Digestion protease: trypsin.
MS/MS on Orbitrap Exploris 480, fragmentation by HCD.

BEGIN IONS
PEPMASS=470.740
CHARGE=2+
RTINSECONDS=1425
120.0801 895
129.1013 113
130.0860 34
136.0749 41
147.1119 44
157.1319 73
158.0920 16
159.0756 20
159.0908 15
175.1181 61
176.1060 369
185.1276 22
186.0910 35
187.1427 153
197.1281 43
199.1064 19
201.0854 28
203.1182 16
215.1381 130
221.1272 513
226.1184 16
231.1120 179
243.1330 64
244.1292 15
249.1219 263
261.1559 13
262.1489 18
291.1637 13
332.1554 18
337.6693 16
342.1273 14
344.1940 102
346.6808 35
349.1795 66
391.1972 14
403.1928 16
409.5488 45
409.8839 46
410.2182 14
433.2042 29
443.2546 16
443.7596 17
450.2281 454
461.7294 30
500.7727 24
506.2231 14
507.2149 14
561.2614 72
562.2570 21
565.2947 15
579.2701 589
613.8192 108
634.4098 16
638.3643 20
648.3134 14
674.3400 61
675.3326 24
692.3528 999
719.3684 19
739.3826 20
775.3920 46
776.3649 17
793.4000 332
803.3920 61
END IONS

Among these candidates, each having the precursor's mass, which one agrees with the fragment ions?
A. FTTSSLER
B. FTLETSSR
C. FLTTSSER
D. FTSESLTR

FTLETSSR, option B. The matched b and y ions number 5 for A, 9 for B, 5 for C and 5 for D.

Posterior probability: 0.99
Peak labels:
175.1181	y1
262.1489	y2
349.1795	y3
450.2281	y4
579.2701	y5
692.3528	y6
346.6808	y6 2+
793.4000	y7
249.1219	b2
158.0920	y1-NH3
332.1554	y3-NH3
433.2042	y4-NH3
561.2614	y5-H2O
674.3400	y6-H2O
675.3326	y6-NH3
775.3920	y7-H2O
231.1120	b2-H2O
344.1940	b3-H2O
221.1272	a2
461.7294	precursor-H2O 2+
187.1427	internal TL-CO
197.1281	internal TL-H2O
215.1381	internal TL
243.1330	internal LE
120.0801	imm(F)